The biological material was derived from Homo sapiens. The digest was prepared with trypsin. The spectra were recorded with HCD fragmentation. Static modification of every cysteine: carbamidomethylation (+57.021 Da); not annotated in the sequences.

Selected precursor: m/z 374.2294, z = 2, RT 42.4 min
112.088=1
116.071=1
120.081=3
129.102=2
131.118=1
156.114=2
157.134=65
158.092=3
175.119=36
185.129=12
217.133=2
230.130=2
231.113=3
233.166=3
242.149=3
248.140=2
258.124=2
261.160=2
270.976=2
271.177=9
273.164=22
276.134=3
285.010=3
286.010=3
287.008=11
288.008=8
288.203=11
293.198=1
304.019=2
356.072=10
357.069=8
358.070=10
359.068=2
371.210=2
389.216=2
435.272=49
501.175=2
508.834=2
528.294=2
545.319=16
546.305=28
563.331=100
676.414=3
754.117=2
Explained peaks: 112.088 imm R-NH3, 120.081 imm F, 157.134 a2, 158.092 y1-NH3, 175.119 y1, 185.129 b2, 233.166 int. FL-CO, 242.149 int. LQ, 248.140 int. QF-CO, 261.160 int. FL, 271.177 y2-NH3, 276.134 int. QF, 288.203 y2, 389.216 int. LQF, 435.272 y3, 545.319 y4-H2O, 546.305 y4-NH3, 563.331 y4, 676.414 y5
Possible sequences:
1. ALQFLR [confident, 98%]
Molecular formula: C35H58N10O8
Precursor error: +0.5 ppm
Cleavages seen: 5 of 5
Measured neutral mass: 746.444 Da
Order not shown by the fragments: none